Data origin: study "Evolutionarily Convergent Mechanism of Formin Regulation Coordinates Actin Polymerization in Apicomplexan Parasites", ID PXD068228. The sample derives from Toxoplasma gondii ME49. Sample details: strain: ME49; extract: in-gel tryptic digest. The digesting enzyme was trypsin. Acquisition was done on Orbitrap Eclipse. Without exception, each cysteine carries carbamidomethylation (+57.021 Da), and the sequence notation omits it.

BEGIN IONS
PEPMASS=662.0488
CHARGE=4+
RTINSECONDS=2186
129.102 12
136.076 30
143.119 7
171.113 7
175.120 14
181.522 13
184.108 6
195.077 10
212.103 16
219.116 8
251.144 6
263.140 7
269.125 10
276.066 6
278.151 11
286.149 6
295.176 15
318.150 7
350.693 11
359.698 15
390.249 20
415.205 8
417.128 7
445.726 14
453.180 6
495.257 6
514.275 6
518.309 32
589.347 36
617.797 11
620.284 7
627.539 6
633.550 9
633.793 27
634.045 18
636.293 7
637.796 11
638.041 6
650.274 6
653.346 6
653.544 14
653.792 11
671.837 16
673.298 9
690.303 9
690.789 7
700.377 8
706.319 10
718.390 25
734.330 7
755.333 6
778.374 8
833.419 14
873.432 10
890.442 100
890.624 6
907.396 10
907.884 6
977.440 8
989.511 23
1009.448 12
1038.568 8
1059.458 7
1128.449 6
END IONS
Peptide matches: {"NPGIM[+15.9949]VGM[+15.9949]EEKDCYVGDEAQSKR": 0.99}
Modified residues: oxidation on M5 and oxidation on M8
Formula: C107H173N31O41S3
Precursor mass error: +3.5 ppm
From protein: Actin (ACT1, P53476)
Protein positions: 41-63
Organism: Toxoplasma gondii
Stretches of unproven order: N1-P2, G7-E10, K11-Y14, S21-K22
Marked peaks:
- 890.442: y8
- 589.347: y5
- 518.309: y4
- 136.076: immonium Y
- 718.390: y6
- 989.511: y9
- 390.249: y3
- 212.103: b2
- 359.698: y6++
- 295.176: y5++
- 833.419: y7
- 175.120: y1
- 445.726: y8++
- 1009.448: y17++
- 350.693: y6-H2O++
- 706.319: y18+++
- 269.125: b3
- 195.077: b2-NH3
- 673.298: y17+++
- 415.205: int. PGIM[+15.9949]
- 977.440: y17-CH4SO++
- 778.374: y13++
- 700.377: y6-H2O
- 318.150: int. GIM[+15.9949]
- 171.113: int. GI
- 143.119: int. GI-CO
- 263.140: int. YV
- 495.257: y9++
- 251.144: y4-NH3++
- 184.108: a2
- 514.275: int. PGIM[+15.9949]V
- 755.333: y19+++
- 276.066: int. DC